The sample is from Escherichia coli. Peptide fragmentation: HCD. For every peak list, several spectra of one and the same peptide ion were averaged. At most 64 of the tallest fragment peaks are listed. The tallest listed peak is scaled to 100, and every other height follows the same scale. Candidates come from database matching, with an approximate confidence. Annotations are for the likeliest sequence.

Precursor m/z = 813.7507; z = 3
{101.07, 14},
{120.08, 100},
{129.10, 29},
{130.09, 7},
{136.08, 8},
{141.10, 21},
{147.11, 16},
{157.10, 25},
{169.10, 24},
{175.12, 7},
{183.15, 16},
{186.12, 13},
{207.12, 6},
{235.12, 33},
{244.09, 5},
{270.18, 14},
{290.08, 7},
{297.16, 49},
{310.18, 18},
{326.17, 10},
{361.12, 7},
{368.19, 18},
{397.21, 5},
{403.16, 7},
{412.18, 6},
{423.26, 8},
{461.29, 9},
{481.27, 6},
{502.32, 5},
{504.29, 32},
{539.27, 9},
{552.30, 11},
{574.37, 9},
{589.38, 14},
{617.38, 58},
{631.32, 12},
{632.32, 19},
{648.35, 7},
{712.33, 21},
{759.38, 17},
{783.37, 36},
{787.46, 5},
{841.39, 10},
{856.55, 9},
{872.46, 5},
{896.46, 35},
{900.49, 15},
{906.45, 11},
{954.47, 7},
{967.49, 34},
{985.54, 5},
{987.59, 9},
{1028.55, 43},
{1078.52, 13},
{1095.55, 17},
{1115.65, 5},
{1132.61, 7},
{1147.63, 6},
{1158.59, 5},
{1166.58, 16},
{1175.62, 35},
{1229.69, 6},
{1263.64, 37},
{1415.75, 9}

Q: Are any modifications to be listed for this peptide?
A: Yes, it is modified: carboxylation on D8 and carbamidomethylation on C17.

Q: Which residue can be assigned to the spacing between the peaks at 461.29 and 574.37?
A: A difference of 113.08 is observed; it matches leucine or isoleucine (L/I), residue mass 113.08.

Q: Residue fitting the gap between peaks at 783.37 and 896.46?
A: For a gap of 113.09, the match is leucine or isoleucine (L/I), with residue mass 113.08.

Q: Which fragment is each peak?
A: y1 147.11 | y2 310.18 | y3 423.26 | y4 552.30 | y5 712.33 | y6 783.37 | y7 896.46 | y8 967.49 | y9 1095.55 | y10 1166.58 | y11 1263.64 | y11²⁺ 632.32 | b4 461.29 | b5 574.37 | y1-H2O 129.10 | y1-NH3 130.09 | y9-NH3 1078.52 | y9-H2O²⁺ 539.27 | b10-H2O 1158.59 | int PAQ 297.16 | int AC[+57.0215]E 361.12 | int PAQA 368.19 | int C[+57.0215]EL 403.16 | int PAQAL 481.27 | Imm-Q 101.07 | Imm-F 120.08 | Imm-Y 136.08

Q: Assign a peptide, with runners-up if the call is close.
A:
  LLPHIPAD[+43.9898]QFPAQALAC[+57.0215]ELYK | 99%

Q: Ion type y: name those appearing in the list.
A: y1, y2, y3, y4, y5, y6, y7, y8, y9, y10 and y11.